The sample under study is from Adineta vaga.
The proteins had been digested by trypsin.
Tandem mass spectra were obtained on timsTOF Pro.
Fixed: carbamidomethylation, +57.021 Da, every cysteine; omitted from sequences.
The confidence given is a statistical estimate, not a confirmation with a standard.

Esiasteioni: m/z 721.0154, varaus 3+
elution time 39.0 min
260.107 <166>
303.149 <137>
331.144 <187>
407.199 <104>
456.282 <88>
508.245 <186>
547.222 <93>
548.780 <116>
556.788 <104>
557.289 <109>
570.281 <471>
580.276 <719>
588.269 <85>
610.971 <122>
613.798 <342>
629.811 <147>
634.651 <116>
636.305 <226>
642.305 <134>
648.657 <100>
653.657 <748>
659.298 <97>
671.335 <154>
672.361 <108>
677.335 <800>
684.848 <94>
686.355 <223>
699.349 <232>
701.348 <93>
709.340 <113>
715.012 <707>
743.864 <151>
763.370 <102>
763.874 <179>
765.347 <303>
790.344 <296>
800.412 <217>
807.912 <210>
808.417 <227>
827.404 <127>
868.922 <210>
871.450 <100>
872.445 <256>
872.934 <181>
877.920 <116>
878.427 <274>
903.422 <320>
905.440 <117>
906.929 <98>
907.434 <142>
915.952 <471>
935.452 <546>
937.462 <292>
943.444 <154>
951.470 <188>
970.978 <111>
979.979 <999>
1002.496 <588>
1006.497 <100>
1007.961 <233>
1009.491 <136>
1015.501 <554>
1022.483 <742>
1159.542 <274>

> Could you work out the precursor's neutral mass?
Multiplying (m/z − 1.00728) by 3 gives a neutral mass of 2160.024 Da.

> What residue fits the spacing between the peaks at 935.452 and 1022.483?
Observed 87.031, residue mass 87.032, matched to serine (S).

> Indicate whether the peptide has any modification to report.
No.

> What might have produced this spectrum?
1) MAGASEKDIVHSGLEQTMEK (firm)

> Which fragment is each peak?
y18++ 979.98, y19+++ 677.34, y18+++ 653.66, y9+ 1022.48, y10++ 580.28, prec-H2O+++ 715.01, b10+ 1002.50, y19++ 1015.50, y8+ 935.45, y16++ 915.95, b11++ 570.28, b12++ 613.80, b9+ 903.42, y6+ 765.35, b8+ 790.34, y7+ 878.43, y10+ 1159.54, b19++ 1007.96, y14++ iso1 808.42, y5+ 636.31, y12++ 686.36, y14++ 807.91, b17-H2O++ 868.92, y17++ 951.47, b4+ 331.14, y4+ 508.25, b15++ iso1 763.87, b3+ 260.11, b18++ 943.44, y13++ 743.86, y11++ 629.81, y16-NH3++ 907.43, a4+ 303.15, b13++ 642.31, b16++ 827.40, y17+++ 634.65, b17++ 877.92, y18-H2O++ 970.98, y3+ 407.20, b15++ 763.37, y19-H2O++ 1006.50, b6+ 547.22, internal KDIV 456.28